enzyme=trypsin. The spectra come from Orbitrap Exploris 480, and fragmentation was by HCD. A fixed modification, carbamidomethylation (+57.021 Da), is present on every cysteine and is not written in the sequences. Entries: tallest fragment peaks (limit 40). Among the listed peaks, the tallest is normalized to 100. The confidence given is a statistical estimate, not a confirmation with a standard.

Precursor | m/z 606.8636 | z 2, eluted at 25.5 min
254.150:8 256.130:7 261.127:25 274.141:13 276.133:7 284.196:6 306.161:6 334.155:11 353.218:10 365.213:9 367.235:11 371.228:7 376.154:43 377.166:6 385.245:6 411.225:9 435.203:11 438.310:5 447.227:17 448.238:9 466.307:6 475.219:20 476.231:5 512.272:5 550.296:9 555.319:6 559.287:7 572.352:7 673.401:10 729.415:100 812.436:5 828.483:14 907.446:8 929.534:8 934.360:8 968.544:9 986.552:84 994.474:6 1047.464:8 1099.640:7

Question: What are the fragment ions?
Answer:
| m/z | ion |
|---|---|
| 448.238 | y4 |
| 729.415 | y7 |
| 365.213 | y7(2+) |
| 828.483 | y8 |
| 929.534 | y9 |
| 986.552 | y10 |
| 1099.640 | y11 |
| 284.196 | b3 |
| 385.245 | b4 |
| 968.544 | y10-18 |
| 367.235 | b4-18 |
| 466.307 | b5-18 |
| 371.228 | LGTV internal |
| 512.272 | PALTE internal |

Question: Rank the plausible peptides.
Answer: {"LLGTVPALTEAK": "near certain"}